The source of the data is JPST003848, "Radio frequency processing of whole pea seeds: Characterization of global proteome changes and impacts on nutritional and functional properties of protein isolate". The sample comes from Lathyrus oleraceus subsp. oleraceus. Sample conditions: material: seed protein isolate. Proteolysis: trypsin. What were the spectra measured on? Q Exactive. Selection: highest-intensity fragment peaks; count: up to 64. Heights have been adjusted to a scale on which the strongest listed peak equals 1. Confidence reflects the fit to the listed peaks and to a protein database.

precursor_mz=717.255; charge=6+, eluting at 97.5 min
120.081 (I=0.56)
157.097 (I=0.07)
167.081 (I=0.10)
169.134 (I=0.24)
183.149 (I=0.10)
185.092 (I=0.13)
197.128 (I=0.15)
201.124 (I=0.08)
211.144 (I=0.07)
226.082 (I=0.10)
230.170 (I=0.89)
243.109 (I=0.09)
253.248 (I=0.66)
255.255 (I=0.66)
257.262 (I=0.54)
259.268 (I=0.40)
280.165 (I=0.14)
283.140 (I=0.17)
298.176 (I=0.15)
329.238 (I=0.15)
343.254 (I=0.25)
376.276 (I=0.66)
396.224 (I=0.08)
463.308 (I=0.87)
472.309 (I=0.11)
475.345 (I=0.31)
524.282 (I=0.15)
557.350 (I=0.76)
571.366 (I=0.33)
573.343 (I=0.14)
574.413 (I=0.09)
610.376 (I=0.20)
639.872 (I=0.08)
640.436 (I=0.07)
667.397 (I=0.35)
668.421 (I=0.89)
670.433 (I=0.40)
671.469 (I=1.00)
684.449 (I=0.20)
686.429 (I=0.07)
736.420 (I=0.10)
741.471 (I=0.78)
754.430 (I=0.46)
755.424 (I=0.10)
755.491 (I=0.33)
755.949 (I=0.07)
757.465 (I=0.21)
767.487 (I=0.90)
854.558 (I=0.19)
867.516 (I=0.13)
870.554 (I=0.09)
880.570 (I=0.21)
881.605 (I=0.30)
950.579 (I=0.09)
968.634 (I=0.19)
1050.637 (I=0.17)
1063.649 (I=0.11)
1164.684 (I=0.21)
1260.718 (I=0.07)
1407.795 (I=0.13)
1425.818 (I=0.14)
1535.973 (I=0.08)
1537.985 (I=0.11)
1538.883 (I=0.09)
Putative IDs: unassigned